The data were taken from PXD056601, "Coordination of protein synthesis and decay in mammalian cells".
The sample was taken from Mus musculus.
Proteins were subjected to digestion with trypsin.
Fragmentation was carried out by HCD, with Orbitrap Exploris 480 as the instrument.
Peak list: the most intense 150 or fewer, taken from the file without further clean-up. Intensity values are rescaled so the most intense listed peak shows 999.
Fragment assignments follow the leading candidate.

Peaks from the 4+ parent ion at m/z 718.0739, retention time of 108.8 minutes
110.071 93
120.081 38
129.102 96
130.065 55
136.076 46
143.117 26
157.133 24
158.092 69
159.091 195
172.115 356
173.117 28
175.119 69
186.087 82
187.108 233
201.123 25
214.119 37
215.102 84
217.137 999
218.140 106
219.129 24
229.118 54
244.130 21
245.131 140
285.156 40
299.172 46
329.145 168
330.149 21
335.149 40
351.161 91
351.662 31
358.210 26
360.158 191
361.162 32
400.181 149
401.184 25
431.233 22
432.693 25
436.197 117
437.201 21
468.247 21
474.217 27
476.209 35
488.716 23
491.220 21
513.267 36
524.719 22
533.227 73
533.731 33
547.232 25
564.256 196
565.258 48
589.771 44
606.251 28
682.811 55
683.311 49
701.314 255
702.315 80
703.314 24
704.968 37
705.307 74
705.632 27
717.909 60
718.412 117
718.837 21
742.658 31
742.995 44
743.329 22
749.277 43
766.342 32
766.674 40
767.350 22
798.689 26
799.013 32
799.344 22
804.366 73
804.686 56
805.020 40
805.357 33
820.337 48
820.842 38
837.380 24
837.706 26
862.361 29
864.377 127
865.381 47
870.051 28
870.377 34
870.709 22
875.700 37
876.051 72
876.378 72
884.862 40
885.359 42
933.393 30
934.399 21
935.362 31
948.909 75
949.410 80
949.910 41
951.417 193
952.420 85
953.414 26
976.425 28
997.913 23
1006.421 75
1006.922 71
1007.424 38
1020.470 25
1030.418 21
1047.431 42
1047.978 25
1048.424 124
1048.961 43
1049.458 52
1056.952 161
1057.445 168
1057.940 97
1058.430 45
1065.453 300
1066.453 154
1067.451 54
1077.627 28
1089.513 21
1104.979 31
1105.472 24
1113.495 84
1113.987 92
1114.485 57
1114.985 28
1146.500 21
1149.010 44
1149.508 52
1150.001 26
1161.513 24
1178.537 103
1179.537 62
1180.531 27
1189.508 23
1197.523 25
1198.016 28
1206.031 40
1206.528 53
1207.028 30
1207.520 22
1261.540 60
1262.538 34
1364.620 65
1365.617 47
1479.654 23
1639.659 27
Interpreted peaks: y1 = 175.119, y2 = 335.149, y3 = 436.197, y4 = 564.256, y5 = 701.314, y5++ = 351.161, y6 = 864.377, y6++ = 432.693, y7 = 951.417, y7++ = 476.209, y8 = 1065.453, y8++ = 533.227, y9 = 1178.537, y9++ = 589.771, y10 = 1364.620, y10++ = 682.811, y11 = 1479.654, y12 = 1639.659, y12++ = 820.337, y12+++ = 547.232, y13++ = 884.862, y14++ = 948.909, y15++ = 1006.421, y16++ = 1056.952, y16+++ = 704.968, y17++ = 1113.495, y17+++ = 742.658, y18++ = 1149.010, y18+++ = 766.342, y19++ = 1206.031, y20+++ = 837.380, b2 = 245.131, b3 = 360.158, y1-NH3 = 158.092, y7-H2O = 933.393, y8-H2O = 1047.431, y8-NH3 = 1048.424, y8-NH3++ = 524.719, y9-NH3 = 1161.513, y15-NH3++ = 997.913, y17-NH3++ = 1104.979, y19-NH3++ = 1197.523, a2 = 217.137, NA internal = 186.087, DV-CO internal = 187.108, ID-CO internal = 201.123, VN internal = 214.119, DV internal = 215.102, ID internal = 229.118, DK internal = 244.130, VNA internal = 285.156, NAL internal = 299.172, DVN internal = 329.145, DVNA internal = 400.181, TDKE internal = 474.217, imm(H) = 110.071, imm(Y) = 136.076, imm(W) = 159.091, a2 M+1 = 218.140, DVN internal M+1 = 330.149, y5++ M+1 = 351.662, b3 M+1 = 361.162, DVNA internal M+1 = 401.184, y3 M+1 = 437.201, y8++ M+1 = 533.731, y4 M+1 = 565.258, y10++ M+1 = 683.311, y5 M+1 = 702.315, y5 M+2 = 703.314, y16+++ M+1 = 705.307, y17+++ M+1 = 742.995, y17+++ M+2 = 743.329, y18+++ M+1 = 766.674, y12++ M+1 = 820.842, y6 M+1 = 865.381, y13++ M+1 = 885.359, y7-H2O M+1 = 934.399, y14++ M+1 = 949.410, y14++ M+2 = 949.910, y7 M+1 = 952.420, y7 M+2 = 953.414, y15++ M+1 = 1006.922, y15++ M+2 = 1007.424, y16++ M+1 = 1057.445, y16++ M+2 = 1057.940, y8 M+1 = 1066.453, y8 M+2 = 1067.451, y17-NH3++ M+1 = 1105.472, y17++ M+1 = 1113.987, y17++ M+2 = 1114.485, y17++ M+3 = 1114.985, y18++ M+1 = 1149.508, y18++ M+2 = 1150.001, y9 M+1 = 1179.537, y9 M+2 = 1180.531, y19-NH3++ M+1 = 1198.016, y19++ M+1 = 1206.528, y19++ M+2 = 1207.028, y19++ M+3 = 1207.520, y10 M+1 = 1365.617
Possible peptides: {"MIDVNALTDKEC(+57.02)DWLNSYHQTC(+57.02)R": 0.99}
Share of listed intensity explained: 78%
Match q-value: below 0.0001
Source protein: Xaa-Pro aminopeptidase 1 (Xpnpep1, Q6P1B1)
Protein's organism: Mus musculus
Order not shown by the fragments: M1-I2